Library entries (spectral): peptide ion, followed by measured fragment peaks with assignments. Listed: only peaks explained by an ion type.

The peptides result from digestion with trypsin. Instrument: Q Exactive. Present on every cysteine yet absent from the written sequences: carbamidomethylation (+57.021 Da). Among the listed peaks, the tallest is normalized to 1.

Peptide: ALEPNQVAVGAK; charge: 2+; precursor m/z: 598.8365
102.0553;0.132 Imm-E
129.1022;0.084 y1-H2O
130.0865;0.071 y1-NH3
147.1131;0.130 y1
157.1338;1.000 a2
184.1079;0.025 internal PN-CO
185.1287;0.479 b2
212.1030;0.161 internal PN
218.1503;0.031 y2
228.1348;0.042 internal QV
243.1092;0.069 internal NQ
275.1708;0.181 y3
299.1713;0.025 internal QVA
340.1622;0.309 internal PNQ
374.2397;0.160 y4
413.2140;0.032 internal NQVA
439.2318;0.138 internal PNQV
442.2534;0.121 y9^2
445.2777;0.336 y5
510.2667;0.111 internal PNQVA
544.3456;0.129 y6
609.3365;0.050 internal PNQVAV
672.4026;0.074 y7
786.4445;0.167 y8
883.5017;0.494 y9
Estimated probability: 99%

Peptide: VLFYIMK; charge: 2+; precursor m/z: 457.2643
104.0533;0.087 Imm-M
120.0808;0.930 Imm-F
129.1024;0.452 y1-H2O
130.0858;0.156 y1-NH3
136.0755;0.464 Imm-Y
147.1124;0.575 y1
185.1640;1.000 a2
213.1585;0.124 b2
233.1653;0.087 internal LF-CO
261.1591;0.229 internal LF
277.1544;0.072 internal YI
278.1534;0.713 y2
283.1434;0.564 internal FY-CO
311.1382;0.879 internal FY
391.2359;0.227 y3
424.2198;0.403 internal LFY
554.2988;0.221 y4
701.3618;0.471 y5
Estimated probability: 99%

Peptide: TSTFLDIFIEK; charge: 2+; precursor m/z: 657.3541
120.0810;0.376 Imm-F
129.1025;0.100 y1-H2O
130.0866;0.067 y1-NH3
147.1128;0.143 y1
161.0924;0.356 a2
171.0765;0.219 b2-H2O
189.0871;0.216 b2
221.1286;0.400 internal TF-CO
229.1185;0.106 internal LD
231.1129;0.093 internal TF-H2O
233.1653;0.173 internal FL-CO
249.1235;0.163 internal TF
258.1451;0.200 y2-H2O
261.1597;0.185 internal FL
272.1245;0.293 b3-H2O
276.1557;0.245 y2
342.2029;0.161 internal LDI
376.1873;0.503 internal FLD
389.2397;0.291 y3
477.2355;0.122 internal TFLD
489.2713;0.347 internal FLDI
536.3086;0.496 y4
649.3928;0.469 y5
764.4187;0.826 y6
877.5038;1.000 y7
1024.5720;0.509 y8
1125.6190;0.284 y9
Estimated probability: 99%